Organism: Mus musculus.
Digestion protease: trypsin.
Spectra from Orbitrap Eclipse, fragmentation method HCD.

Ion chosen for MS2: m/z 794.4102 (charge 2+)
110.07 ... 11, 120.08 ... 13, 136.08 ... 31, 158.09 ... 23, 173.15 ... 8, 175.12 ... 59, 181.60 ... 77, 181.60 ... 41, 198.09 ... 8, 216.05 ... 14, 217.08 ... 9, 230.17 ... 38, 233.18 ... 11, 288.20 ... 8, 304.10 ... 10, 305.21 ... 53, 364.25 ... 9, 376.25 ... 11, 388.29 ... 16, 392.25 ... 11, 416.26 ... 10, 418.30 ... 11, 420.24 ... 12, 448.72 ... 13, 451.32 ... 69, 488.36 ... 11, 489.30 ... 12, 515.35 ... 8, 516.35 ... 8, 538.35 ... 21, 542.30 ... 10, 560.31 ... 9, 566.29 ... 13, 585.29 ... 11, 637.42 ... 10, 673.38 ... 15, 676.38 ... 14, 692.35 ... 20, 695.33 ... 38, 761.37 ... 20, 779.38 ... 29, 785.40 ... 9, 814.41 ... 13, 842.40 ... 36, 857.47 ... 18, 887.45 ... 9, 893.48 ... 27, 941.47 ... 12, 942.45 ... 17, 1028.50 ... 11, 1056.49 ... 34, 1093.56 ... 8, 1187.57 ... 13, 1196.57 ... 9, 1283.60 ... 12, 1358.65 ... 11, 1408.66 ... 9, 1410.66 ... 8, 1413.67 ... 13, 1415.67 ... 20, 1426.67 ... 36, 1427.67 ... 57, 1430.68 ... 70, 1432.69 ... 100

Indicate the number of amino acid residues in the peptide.
12 amino acid residues.

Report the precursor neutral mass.
That works out to 1586.806 Da: (m/z − 1.00728) × 2.

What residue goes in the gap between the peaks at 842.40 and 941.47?
Measured gap 99.07 versus residue mass 99.07: a match to valine (V).

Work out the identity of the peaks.
175.12,y1 +R
288.20,y2 +L
416.26,y3 +Q
560.31,y5 +GS
893.48,y8 +FVS
1093.56,y10 +AE
1196.57,y11 +C
392.25,b1 +(tmtpro)-S
566.29,b3 +CA
695.33,b4 +E
842.40,b5 +F
941.47,b6 +V
1028.50,b7 +S
158.09,y1-NH3
542.30,y5-H2O
1283.60,b10-NH3
364.25,a1
814.41,a5
785.40,precursor-H2O²⁺
304.10,CAE internal
120.08,Imm-F
305.21,intact tag

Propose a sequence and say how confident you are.
(tmtpro)-SCAEFVSGSQLR
Confidence: 0.99
Not ruled out: none

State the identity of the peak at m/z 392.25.
Ion: b1. m/z: 392.25. Corresponds to the first residue (S), charge 1+.